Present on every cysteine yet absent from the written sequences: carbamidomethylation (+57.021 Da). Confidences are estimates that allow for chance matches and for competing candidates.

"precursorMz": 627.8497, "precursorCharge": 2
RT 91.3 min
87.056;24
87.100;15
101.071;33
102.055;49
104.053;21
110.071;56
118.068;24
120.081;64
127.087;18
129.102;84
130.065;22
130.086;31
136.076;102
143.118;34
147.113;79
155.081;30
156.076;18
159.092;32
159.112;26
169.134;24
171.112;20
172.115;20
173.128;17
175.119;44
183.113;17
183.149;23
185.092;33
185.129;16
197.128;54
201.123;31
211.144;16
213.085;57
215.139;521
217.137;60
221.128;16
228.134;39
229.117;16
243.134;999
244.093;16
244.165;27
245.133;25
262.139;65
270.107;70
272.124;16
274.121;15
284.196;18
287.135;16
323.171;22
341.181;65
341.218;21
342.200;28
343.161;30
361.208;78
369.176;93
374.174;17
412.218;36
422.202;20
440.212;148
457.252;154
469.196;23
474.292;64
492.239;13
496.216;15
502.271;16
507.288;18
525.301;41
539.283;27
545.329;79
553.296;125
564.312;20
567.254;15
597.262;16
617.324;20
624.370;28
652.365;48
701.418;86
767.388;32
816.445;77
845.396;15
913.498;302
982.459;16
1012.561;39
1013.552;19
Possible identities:
1) LEVPDGVAIVDK, 99%
Mods: none; Intensity explained: 73%; Bond coverage: 9 of 11; From protein: UTP--glucose-1-phosphate uridylyltransferase (LOC100790112, I1MBR7); Position in protein: 450-461; Taxon: Glycine max; Precursor neutral mass: 1253.685 Da
Ions assigned: 102.055 -> imm(E) | 129.102 -> y1-H2O | 130.086 -> y1-NH3 | 143.118 -> internal VA-CO | 147.113 -> y1 | 169.134 -> internal VP-CO | 171.112 -> internal VA | 185.092 -> internal PD-CO | 185.129 -> internal AI | 197.128 -> internal VP | 201.123 -> internal EV-CO | 213.085 -> internal PD | 215.139 -> a2 | 228.134 -> internal GVA | 229.117 -> internal EV | 243.134 -> b2 | 262.139 -> y2 | 270.107 -> internal PDG | 272.124 -> internal DGV | 284.196 -> internal VAI | 341.218 -> internal GVAI | 342.200 -> b3 | 343.161 -> internal DGVA | 361.208 -> y3 | 369.176 -> internal VPDG | 440.212 -> internal PDGVA | 457.252 -> y9²⁺ | 474.292 -> y4 | 545.329 -> y5 | 553.296 -> internal PDGVAI | 701.418 -> y7 | 816.445 -> y8 | 913.498 -> y9 | 1012.561 -> y10

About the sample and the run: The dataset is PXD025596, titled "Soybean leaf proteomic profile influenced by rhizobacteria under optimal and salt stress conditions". The sample was taken from Glycine max. Leaf protein extracted with a plant total protein kit after methanol/acetone washes, tryptic digestion, shotgun LC-MS/MS on Orbitrap, Mascot search against soybean RefSeq. Recorded for this sample: material: leaf; setting: growth chamber, vermiculite; time: 28 days after planting. The proteins were cleaved with trypsin. Instrument = Q Exactive HF.